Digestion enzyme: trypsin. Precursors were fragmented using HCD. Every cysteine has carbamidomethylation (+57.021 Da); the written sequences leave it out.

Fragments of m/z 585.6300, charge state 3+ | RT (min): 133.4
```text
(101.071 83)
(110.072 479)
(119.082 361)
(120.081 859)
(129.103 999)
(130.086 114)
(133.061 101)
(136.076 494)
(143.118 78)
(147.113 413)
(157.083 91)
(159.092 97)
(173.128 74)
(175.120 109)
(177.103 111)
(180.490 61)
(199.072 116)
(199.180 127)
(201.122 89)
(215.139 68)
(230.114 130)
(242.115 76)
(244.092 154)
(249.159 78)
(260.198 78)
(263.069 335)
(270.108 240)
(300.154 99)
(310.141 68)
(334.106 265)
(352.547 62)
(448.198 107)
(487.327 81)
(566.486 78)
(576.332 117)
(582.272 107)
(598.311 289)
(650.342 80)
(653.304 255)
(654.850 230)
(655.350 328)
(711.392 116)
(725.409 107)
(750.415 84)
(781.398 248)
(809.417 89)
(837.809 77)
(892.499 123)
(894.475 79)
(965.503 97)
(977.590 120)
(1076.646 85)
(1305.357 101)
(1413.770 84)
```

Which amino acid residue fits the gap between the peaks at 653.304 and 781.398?
The gap is 128.094, which matches lysine (K), residue mass 128.095.

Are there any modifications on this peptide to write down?
Yes, it has oxidation on M1.

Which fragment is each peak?
101.07 -> Q immonium, 120.08 -> F immonium, 129.10 -> y1-H2O, 130.09 -> y1-NH3, 147.11 -> y1, 199.07 -> b2-CH4SO, 263.07 -> b2, 270.11 -> b3-CH4SO, 300.15 -> internal DAI, 334.11 -> b3, 582.27 -> y4, 598.31 -> y10 2+, 653.30 -> y5, 654.85 -> y11 2+, 655.35 -> y11 2+ 13C, 711.39 -> y12 2+, 781.40 -> y6, 894.48 -> y7

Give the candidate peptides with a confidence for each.
1. M(ox)DAILTEAIKACFQK [0.99]